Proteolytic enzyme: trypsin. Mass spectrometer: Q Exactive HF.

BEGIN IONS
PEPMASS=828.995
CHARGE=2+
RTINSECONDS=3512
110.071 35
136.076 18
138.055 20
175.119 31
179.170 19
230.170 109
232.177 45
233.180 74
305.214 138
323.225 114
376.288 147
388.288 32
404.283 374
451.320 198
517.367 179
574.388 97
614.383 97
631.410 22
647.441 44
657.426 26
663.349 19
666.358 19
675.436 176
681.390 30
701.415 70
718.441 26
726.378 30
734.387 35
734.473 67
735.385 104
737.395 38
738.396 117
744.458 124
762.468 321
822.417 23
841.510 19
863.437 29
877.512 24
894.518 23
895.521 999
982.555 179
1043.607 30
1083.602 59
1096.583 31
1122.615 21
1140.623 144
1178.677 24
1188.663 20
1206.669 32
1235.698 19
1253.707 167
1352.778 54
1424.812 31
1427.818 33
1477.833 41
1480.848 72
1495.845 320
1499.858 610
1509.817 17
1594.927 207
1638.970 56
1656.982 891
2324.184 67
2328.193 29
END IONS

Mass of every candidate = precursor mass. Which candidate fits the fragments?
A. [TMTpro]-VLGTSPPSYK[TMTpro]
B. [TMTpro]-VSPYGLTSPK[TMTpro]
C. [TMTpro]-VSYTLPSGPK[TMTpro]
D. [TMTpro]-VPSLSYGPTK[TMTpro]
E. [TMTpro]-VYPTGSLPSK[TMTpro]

Answer A: [TMTpro]-VLGTSPPSYK[TMTpro].

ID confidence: near certain
Annotation: 451.320 = y1+ | 614.383 = y2+ | 701.415 = y3+ | 895.521 = y5+ | 982.555 = y6+ | 1083.602 = y7+ | 1140.623 = y8+ | 1253.707 = y9+ | 404.283 = b1+ | 517.367 = b2+ | 574.388 = b3+ | 675.436 = b4+ | 762.468 = b5+ | 1043.607 = b8+ | 1206.669 = b9+ | 877.512 = y5-H2O+ | 1122.615 = y8-H2O+ | 1235.698 = y9-H2O+ | 657.426 = b4-H2O+ | 744.458 = b5-H2O+ | 841.510 = b6-H2O+ | 1188.663 = b9-H2O+ | 376.288 = a1+ | 647.441 = a4+ | 734.473 = a5+ | 1178.677 = a9+ | 1656.982 = prec+ | 136.076 = immonium Y | 305.214 = whole tag